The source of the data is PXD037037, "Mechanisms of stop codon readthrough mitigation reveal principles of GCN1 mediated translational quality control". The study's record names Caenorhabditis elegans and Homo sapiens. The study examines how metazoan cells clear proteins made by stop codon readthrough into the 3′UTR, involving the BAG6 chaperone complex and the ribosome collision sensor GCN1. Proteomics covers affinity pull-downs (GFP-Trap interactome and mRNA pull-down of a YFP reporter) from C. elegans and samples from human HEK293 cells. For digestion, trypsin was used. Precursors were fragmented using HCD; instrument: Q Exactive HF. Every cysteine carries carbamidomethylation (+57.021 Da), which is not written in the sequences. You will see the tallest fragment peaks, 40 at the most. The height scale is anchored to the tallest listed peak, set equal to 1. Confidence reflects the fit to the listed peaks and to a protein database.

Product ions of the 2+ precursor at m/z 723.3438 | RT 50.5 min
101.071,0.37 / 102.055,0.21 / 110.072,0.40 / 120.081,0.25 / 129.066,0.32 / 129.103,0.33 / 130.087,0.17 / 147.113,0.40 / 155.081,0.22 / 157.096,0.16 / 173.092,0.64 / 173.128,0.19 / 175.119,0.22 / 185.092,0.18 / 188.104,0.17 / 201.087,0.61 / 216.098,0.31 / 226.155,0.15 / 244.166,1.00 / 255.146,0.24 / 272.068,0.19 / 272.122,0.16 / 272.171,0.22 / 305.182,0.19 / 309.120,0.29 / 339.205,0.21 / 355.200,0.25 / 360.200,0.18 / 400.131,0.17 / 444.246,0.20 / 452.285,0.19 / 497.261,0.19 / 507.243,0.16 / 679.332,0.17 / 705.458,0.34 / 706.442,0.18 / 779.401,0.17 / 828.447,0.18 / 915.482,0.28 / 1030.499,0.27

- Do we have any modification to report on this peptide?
  No, none.

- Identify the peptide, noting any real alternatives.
  AENTDSGDVLAEPK
Posterior probability: 99%

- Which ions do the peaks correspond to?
  imm E (102.055), y1-H2O (129.103), y1-NH3 (130.087), y1 (147.113), a2 (173.092), b2 (201.087), y2-H2O (226.155), y2 (244.166), GDV internal (272.122), y3-H2O (355.200), y4 (444.246), y10-NH3^2+ (507.243), y8 (828.447), y9 (915.482), y10 (1030.499)

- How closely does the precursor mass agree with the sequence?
  Using the theoretical m/z of 723.3414, one obtains an error of +3.4 ppm.